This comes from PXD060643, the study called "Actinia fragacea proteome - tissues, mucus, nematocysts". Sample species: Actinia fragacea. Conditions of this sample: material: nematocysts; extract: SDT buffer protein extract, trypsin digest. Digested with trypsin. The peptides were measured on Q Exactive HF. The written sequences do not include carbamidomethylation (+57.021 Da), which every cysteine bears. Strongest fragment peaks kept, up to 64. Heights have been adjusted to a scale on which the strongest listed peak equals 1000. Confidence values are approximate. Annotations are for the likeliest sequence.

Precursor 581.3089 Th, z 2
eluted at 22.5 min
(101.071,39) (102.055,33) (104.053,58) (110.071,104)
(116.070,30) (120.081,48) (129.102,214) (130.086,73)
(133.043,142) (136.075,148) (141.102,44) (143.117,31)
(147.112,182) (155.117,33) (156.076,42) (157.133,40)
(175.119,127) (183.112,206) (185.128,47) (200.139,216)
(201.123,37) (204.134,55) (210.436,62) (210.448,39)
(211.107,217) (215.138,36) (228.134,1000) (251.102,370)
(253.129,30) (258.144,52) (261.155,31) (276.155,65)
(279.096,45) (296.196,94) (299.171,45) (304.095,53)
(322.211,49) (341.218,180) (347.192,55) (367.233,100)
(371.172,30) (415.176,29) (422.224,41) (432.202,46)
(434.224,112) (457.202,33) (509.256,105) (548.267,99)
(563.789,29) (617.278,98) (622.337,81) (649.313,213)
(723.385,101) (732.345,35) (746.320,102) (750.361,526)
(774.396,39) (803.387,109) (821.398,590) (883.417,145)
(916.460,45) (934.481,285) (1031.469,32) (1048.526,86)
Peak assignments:
* 102.055 = imm. E
* 129.102 = y1-H2O+
* 130.086 = y1-NH3+
* 147.112 = y1+
* 157.133 = internal-LA-CO
* 185.128 = internal-LA
* 200.139 = a2+
* 211.107 = b2-NH3+
* 228.134 = b2+
* 258.144 = y2-H2O+
* 276.155 = y2+
* 299.171 = internal-NLA
* 341.218 = b3+
* 347.192 = y3+
* 434.224 = y4+
* 548.267 = y5+
* 649.313 = y6+
* 732.345 = y7-H2O+
* 750.361 = y7+
* 803.387 = y8-H2O+
* 821.398 = y8+
* 934.481 = y9+
* 1048.526 = y10+
Proposed sequence: LNLATTNSAEK (confidence 0.99)
Modified residues: none
Molecular formula: C48H84N14O19
Theoretical neutral mass: 1160.6037 Da
Matched intensity: 60%
Backbone bonds with an ion: 10 of 10
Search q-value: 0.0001
Measured neutral mass: 1160.603 Da
Order taken from the database: none